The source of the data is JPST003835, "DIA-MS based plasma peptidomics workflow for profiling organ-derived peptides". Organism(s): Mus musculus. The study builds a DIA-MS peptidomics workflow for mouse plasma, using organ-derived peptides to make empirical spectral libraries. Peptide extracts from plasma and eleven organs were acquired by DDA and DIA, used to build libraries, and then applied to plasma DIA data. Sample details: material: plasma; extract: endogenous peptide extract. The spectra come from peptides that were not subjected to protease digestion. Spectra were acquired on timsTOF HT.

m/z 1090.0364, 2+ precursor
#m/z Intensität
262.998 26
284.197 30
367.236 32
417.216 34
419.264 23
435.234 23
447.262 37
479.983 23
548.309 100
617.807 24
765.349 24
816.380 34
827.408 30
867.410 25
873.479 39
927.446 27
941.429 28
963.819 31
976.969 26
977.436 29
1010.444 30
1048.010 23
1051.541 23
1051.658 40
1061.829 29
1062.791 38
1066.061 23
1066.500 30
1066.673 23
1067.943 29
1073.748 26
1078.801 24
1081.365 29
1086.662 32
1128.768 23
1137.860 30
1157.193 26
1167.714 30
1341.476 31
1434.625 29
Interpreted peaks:
765.349 → y7
816.380 → y15 2+
284.197 → b3
447.262 → b4
548.309 → b5
873.479 → b8
419.264 → a4
Leading candidate: IIGYTPDLDPETVDDAFARA (probable, 90%)
Modifications: none
Theoretical neutral mass: 2178.0481 Da
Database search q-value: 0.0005
Precursor neutral mass: 2178.058 Da
Stretches of unproven order: I1-G3, P6-L8, D9-V13, D14-A20